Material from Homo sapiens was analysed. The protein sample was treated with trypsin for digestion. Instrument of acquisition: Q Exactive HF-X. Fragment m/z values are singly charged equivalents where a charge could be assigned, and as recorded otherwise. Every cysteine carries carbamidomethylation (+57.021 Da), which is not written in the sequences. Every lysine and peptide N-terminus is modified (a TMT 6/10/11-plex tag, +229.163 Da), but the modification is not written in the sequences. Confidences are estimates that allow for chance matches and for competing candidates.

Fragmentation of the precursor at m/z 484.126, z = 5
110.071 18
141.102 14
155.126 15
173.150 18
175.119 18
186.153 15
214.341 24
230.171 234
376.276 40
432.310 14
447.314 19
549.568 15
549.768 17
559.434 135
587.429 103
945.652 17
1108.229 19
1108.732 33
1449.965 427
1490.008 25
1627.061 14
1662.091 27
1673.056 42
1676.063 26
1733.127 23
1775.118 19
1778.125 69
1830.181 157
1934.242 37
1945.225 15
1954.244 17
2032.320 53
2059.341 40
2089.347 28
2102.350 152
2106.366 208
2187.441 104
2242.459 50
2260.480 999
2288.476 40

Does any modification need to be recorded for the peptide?
No modifications to list.

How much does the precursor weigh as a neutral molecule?
2415.594 Da, obtained as 5 × (m/z − 1.00728).

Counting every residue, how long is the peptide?
Residues: 13.

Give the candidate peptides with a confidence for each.
KPATAAGTKKVAK
Assignment confidence: 0.99
Runners-up: nothing close

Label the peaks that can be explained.
- intact tag, 230.171
- y1+, 376.276
- y2+, 447.314
- a1+, 559.434
- b1+, 587.429
- y8+, 1490.008
- y10+, 1662.091
- y11+, 1733.127
- y12+, 1830.181